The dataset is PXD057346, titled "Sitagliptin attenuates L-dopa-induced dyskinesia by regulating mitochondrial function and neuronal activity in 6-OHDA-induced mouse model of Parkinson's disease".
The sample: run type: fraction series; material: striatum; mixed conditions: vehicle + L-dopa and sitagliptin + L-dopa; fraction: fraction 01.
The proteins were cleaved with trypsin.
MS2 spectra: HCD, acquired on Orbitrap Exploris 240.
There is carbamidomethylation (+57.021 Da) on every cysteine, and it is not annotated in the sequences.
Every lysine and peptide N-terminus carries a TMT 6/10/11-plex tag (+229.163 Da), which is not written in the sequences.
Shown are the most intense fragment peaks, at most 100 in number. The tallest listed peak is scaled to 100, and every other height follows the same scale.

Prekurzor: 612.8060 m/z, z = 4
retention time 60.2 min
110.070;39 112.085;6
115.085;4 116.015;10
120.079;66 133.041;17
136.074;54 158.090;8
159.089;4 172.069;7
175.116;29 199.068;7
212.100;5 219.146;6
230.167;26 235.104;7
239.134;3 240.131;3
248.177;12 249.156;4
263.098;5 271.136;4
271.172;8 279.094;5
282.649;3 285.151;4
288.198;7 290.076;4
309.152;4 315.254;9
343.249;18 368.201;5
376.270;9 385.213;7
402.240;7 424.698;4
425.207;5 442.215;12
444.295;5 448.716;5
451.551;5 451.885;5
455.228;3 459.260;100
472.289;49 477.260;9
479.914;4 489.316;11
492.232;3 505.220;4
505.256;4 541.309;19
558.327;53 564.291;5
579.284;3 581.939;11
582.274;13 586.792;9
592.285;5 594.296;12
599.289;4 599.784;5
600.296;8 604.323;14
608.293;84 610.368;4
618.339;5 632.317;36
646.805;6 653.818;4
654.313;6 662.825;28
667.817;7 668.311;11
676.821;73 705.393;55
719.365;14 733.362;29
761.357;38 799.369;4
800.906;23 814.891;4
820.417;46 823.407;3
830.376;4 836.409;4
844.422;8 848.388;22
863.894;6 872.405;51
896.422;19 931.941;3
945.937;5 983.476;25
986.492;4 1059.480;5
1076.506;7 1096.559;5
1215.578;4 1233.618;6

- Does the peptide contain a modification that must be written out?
  No, none to report.

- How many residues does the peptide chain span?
  18 residues in total.

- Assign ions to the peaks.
  y(1) +R (175.116), y(2) +I (288.198), y(3) +N (402.240), y(4) +G (459.260), y(5) +V (558.327), y(6) +F (705.393), y(7) +D (820.417), y(8) +Y (983.476), y(9) +L (1096.559), y(10) +H (1233.618), y(13)^2 +PNR (800.906), y(14)^2 +S (844.422), b(1) +I (343.249), b(2) +E (472.289), b(3) +C (632.317), b(4) +E (761.357), b(5) +S (848.388), b(7) +PN (1059.480), b(8) +R (1215.578), b(8)^2 (608.293), b(9)^2 +H (676.821), b(9)^3 (451.551), b(10)^2 +L (733.362), b(11)^2 +Y (814.891), b(12)^2 +D (872.405), b(12)^3 (581.939), b(13)^2 +F (945.937), y(1)-NH3 (158.090), y(2)-NH3 (271.172), y(3)-NH3 (385.213), b(5)-H2O (830.376), b(8)-H2O^2 (599.289), b(8)-NH3^2 (599.784), b(9)-H2O^2 (667.817), b(9)-NH3^2 (668.311), b(12)-NH3^2 (863.894), a(1) (315.254), a(2) (444.295), a(3) (604.323), int. GN (172.069), int. PN (212.100), int. DF-CO (235.104), int. DF (263.098), int. VGN (271.136), int. YD (279.094), int. GNI (285.151), int. EC (290.076), int. PNR (368.201), int. SPNR (455.228), int. PNRH (505.256), int. PNRHL (618.339), immonium H (110.070), immonium R-NH3 (112.085), immonium F (120.079), immonium C(cam) (133.041), immonium Y (136.074), whole tag (230.167), b(9)^3 isotope (451.885), b(12)^3 isotope (582.274)

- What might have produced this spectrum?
  1) IECESPNRHLYDFVGNIR [99%]

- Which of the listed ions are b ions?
  b1, b2, b3, b4, b5, b7, b8, b9, b10, b11, b12 and b13.

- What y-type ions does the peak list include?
  y1, y2, y3, y4, y5, y6, y7, y8, y9, y10, y13 and y14.

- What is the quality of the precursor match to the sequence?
  The error is -11.0 ppm, given a calculated m/z of 612.8127.